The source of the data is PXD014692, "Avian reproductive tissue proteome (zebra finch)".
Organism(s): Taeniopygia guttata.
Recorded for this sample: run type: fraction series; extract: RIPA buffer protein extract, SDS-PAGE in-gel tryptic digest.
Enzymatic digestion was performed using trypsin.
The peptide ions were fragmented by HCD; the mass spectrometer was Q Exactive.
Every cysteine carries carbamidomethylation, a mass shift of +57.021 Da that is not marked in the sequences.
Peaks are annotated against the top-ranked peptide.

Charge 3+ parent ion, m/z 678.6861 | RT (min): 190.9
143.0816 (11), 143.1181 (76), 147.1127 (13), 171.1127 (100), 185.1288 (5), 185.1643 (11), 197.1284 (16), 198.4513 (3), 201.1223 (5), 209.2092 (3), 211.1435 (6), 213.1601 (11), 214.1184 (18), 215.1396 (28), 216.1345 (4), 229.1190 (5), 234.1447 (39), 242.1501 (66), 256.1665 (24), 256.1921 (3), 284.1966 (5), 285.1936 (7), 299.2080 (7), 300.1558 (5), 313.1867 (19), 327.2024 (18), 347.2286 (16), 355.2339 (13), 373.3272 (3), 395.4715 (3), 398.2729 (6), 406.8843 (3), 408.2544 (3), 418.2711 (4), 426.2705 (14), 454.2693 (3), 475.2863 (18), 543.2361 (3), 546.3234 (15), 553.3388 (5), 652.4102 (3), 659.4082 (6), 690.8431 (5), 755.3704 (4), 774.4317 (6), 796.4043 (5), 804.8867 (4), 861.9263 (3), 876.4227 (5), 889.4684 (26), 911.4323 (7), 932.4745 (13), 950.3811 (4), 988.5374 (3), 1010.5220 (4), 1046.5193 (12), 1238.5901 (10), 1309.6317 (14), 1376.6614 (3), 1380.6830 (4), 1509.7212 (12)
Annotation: {"143.08": "int(AA)", "143.12": "a(2)+", "147.11": "y(1)+", "171.11": "b(2)+", "185.13": "int(AL)", "185.16": "int(LV-CO)", "201.12": "y(4)-NH3++", "213.16": "int(LV)", "214.12": "int(NV)", "216.13": "y(2)-H2O+", "229.12": "int(VE)", "234.14": "y(2)+", "242.15": "b(3)+", "256.17": "int(AAL)", "284.20": "int(ALV)", "285.19": "a(4)+", "300.16": "int(VEA)", "313.19": "b(4)+", "327.20": "int(AAAL)", "347.23": "y(3)+", "355.23": "int(AALV)", "398.27": "a(5)+", "408.25": "b(5)-H2O+", "418.27": "y(4)+", "426.27": "b(5)+", "475.29": "y(5)+", "546.32": "y(6)+", "659.41": "y(7)+", "690.84": "y(14)++", "755.37": "y(15)++", "774.43": "y(8)+", "804.89": "y(16)++", "911.43": "y(9)+", "932.47": "y(19)++", "1010.52": "y(10)+", "1238.59": "y(12)+", "1309.63": "y(13)+", "1380.68": "y(14)+", "1509.72": "y(15)+"}
Peptide: VAAALVEAANNVDDLAGALSK with a sodium ion in place of a proton (+21.982 Da) (unlocalised)
Probability: 90%